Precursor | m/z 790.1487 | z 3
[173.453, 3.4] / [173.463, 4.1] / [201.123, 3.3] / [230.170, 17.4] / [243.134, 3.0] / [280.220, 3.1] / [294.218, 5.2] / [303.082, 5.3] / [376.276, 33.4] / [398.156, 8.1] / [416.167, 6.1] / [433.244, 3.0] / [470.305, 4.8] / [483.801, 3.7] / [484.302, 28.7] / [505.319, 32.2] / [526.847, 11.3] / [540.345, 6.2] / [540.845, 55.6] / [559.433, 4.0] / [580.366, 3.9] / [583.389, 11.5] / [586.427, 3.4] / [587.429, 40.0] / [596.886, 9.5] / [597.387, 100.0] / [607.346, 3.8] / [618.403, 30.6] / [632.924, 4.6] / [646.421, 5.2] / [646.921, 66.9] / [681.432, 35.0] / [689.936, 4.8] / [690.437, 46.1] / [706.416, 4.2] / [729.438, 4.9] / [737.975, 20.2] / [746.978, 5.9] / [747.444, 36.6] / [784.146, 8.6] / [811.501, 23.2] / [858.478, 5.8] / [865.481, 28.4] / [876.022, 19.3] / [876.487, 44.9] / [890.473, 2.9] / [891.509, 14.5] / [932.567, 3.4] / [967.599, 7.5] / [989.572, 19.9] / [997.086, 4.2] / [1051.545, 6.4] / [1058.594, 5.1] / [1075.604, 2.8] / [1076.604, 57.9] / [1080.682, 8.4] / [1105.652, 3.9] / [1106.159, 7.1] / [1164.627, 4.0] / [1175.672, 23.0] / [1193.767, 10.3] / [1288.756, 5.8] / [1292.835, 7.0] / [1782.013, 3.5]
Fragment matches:
201.123  internal-SL
230.170  tag ion
243.134  internal-EL
294.218  b1 2+
376.276  y1
484.302  b5 2+
505.319  y2
540.845  b6 2+
559.433  a1
587.429  b1
597.387  b7 2+
607.346  internal-PPGELL
618.403  y3
646.921  b8 2+
681.432  b9-H2O 2+
690.437  b9 2+
729.438  y4-H2O
737.975  b10-H2O 2+
746.978  b10 2+
747.444  y4
784.146  precursor-H2O 3+
811.501  b11 2+
858.478  y5-H2O
876.022  b12 2+
876.487  y5
891.509  y14 2+
932.567  b13 2+
967.599  b5
989.572  y6
997.086  b14 2+
1058.594  y7-H2O
1076.604  y7
1080.682  b6
1175.672  y8
1193.767  b7
1288.756  y9
1292.835  b8
1782.013  y14
Peptide: [TMT6plex]-K[TMT6plex]PPGELLVSLEELEK[TMT6plex]
P(correct): 0.99
Not ruled out: none close
Modified residues: a TMT 6/10/11-plex tag on the N-terminus, a TMT 6/10/11-plex tag on K1 and a TMT 6/10/11-plex tag on K15
Theoretical neutral mass: 2367.4233 Da
Error: +0.4 ppm
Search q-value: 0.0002
Protein match: Intermembrane lipid transfer protein VPS13A (VPS13A, Q96RL7)
Location: 377-391
Organism: Homo sapiens
Neutral mass: 2367.424 Da

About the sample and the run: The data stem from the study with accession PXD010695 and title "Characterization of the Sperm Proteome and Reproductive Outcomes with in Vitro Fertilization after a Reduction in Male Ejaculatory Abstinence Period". The sample was sourced from Homo sapiens. Conditions of this sample: material: sperm from semen; clinical group: normal. Digestion of the proteins employed trypsin. Instrument: Orbitrap Fusion (fragmentation by HCD).